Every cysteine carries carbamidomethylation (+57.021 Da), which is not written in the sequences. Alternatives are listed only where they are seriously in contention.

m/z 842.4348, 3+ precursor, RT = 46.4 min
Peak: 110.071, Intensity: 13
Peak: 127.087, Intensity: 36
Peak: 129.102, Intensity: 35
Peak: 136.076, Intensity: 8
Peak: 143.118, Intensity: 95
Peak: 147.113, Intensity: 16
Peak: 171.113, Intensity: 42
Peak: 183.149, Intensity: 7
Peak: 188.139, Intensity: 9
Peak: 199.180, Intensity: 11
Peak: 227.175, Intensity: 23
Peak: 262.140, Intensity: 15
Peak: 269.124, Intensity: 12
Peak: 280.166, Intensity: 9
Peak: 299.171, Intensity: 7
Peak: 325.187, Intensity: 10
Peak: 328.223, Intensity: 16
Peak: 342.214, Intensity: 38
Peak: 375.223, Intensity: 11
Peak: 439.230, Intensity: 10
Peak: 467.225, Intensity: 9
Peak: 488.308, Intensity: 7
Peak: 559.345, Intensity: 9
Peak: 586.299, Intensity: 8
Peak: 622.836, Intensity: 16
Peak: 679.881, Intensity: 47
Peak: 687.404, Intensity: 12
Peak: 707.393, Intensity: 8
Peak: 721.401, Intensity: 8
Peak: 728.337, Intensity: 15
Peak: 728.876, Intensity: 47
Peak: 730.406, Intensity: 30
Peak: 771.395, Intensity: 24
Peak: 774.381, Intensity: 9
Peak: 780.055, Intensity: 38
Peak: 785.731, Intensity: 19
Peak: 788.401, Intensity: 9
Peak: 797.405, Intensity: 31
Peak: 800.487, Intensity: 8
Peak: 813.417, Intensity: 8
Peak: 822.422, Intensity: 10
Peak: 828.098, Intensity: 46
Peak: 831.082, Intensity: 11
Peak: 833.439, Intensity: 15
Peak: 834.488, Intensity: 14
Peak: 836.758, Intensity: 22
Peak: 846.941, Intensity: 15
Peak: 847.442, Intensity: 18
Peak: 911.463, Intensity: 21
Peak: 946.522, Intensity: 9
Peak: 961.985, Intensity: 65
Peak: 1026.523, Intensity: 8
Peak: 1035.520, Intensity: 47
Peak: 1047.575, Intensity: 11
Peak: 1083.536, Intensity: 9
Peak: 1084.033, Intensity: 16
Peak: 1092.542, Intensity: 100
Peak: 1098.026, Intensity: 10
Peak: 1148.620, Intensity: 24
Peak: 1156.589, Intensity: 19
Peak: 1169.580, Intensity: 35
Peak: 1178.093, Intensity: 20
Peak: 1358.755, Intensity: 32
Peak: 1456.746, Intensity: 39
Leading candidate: AVK(+43.01)NFTEVHPDYGSHIQALLDK 0.50; alternatively (+43.01)-AVKNFTEVHPDYGSHIQALLDK 0.45
Same sequence; the site is what is uncertain.
Species: Homo sapiens
Neutral mass: 2524.283 Da
Peaks accounted for for the first candidate: 110.071 -> Imm-H | 129.102 -> y1-H2O+ | 136.076 -> Imm-Y | 143.118 -> a2+ | 147.113 -> y1+ | 171.113 -> b2+ | 199.180 -> internal LL-CO | 227.175 -> internal LL | 262.140 -> y2+ | 325.187 -> b3-NH3+ | 342.214 -> b3+ | 375.223 -> y3+ | 439.230 -> b4-NH3+ | 467.225 -> internal TEVH | 488.308 -> y4+ | 559.345 -> y5+ | 586.299 -> b5-NH3+ | 622.836 -> y11++ | 687.404 -> y6+ | 728.876 -> y13++ | 785.731 -> y20+++ | 788.401 -> y14-H2O++ | 797.405 -> y14++ | 800.487 -> y7+ | 836.758 -> parent-NH3+++ | 846.941 -> y15++ | 847.442 -> y15++ M+1 | 911.463 -> y16++ | 961.985 -> y17++ | 1026.523 -> y18-H2O++ | 1035.520 -> y18++ | 1083.536 -> y19-H2O++ | 1084.033 -> y19-NH3++ | 1092.542 -> y19++ | 1169.580 -> y20-NH3++ | 1178.093 -> y20++ | 1456.746 -> y13+

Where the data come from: The sample was prepared from Homo sapiens. Sample details: clinical group: histologically normal; time: adult; material: adrenal gland; extract: SDS-PAGE gel protein fractionation; method: gel fractionation, LTQ Orbitrap Velos; fraction: 05. The proteins underwent trypsin digestion. Ions fragmented via HCD.